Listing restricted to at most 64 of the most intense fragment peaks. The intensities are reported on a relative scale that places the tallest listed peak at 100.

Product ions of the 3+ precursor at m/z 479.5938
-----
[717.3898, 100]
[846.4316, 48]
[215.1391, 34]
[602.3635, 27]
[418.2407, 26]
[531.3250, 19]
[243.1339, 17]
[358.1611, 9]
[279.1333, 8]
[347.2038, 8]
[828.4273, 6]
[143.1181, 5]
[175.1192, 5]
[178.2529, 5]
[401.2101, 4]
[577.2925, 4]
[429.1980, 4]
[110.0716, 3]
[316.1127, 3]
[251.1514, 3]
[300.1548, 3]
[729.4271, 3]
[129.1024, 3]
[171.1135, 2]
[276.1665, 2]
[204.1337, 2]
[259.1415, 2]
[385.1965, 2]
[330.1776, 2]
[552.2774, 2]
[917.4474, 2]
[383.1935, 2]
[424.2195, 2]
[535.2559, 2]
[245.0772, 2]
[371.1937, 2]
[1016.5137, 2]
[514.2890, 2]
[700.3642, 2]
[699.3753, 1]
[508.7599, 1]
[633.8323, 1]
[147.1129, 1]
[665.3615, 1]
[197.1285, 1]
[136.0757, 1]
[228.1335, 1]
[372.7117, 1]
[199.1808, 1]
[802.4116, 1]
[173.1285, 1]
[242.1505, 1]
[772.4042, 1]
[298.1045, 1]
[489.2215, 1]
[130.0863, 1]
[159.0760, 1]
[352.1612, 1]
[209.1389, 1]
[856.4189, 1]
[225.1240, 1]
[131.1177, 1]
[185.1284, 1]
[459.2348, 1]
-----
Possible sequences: {"AVLHVDHIQGYGK": 0.90}
PTMs: none; Chemical formula: C65H101N19O18; Calculated mass: 1435.7572 Da; Intensity explained: 10%; Neutral mass: 1435.760 Da; Residues the ladder does not order: A1-V2, G10-Y11
Assignments: [(147.1129, "y_1"), (204.1337, "y_2"), (424.2195, "y_4"), (552.2774, "y_5"), (665.3615, "y_6"), (802.4116, "y_7"), (917.4474, "y_8"), (1016.5137, "y_9"), (508.7599, "y_9²⁺"), (577.2925, "y_10²⁺"), (385.1965, "y_10³⁺"), (633.8323, "y_11²⁺"), (171.1135, "b_2"), (772.4042, "b_7"), (129.1024, "y_1-H2O"), (130.0863, "y_1-NH3"), (535.2559, "y_5-NH3"), (143.1181, "a_2"), (110.0716, "imm H"), (136.0757, "imm Y")]
Further peaks fit a co-eluting peptide: IEDALAATR, charge 2, m/z 480.26; its peaks: y_1 175.1192, b_2 243.1339, y_2 276.1665, y_3 347.2038, b_3 358.1611, y_4 418.2407, b_4 429.1980, y_5 531.3250, y_6 602.3635, y_7 717.3898, y_8 846.4316

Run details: The sample was obtained from Moorella thermoacetica ATCC 39073. Conditions of this sample: strain: ATCC 39073. The proteins were cleaved with trypsin. For these measurements the instrument was Orbitrap Fusion Lumos and fragmentation was done by HCD.